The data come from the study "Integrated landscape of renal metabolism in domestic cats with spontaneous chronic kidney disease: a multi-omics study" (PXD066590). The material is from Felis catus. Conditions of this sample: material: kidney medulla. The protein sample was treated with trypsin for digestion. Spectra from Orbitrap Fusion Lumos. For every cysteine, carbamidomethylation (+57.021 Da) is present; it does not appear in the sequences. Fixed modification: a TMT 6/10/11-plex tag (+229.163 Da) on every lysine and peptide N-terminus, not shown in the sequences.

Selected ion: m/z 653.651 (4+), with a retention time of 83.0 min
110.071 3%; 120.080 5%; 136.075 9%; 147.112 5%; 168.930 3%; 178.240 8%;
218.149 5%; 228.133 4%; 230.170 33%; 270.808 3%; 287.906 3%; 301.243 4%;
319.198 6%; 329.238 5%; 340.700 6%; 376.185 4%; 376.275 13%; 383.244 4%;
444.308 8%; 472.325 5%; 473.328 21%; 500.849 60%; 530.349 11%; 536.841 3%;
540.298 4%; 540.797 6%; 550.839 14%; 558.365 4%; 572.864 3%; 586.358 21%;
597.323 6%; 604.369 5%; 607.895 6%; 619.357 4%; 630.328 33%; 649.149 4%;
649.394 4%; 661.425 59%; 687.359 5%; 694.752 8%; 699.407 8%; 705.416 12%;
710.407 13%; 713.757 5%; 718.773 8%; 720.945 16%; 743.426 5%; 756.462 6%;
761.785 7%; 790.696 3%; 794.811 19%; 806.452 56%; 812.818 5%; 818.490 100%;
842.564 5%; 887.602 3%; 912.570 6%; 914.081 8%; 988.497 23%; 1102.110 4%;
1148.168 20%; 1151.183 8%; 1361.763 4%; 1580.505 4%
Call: VEGDLKAPEVDIKGPK
Confidence: 0.99
Other contenders: -
Mods: only the fixed ones | Matched intensity: 55% | Protein match: AHNAK nucleoprotein (AHNAK, A0ABI8ARF9) | Neutral mass: 2610.575 Da | Order not fixed by the main ion series: G3-D4, L5-K6, P8-E9
Peak labels: tag ion 230.170 | a1 301.243 | b1 329.238 | y1 376.275 | y4^2+ 444.308 | y2 473.328 | y5^2+ 500.849 | y3 530.349 | b6^2+ 550.839 | y6^2+ 558.365 | b7^2+ 586.358 | y7^2+ 607.895 | b4 630.328 | parent-H2O^4+ 649.149 | parent-NH3^4+ 649.394 | y12^3+ 661.425 | b13^3+ 694.752 | b9^2+ 699.407 | b14^3+ 713.757 | y14^3+ 718.773 | y9^2+ 720.945 | y10^2+ 756.462 | y15^3+ 761.785 | b11^2+ 806.452 | y4 887.602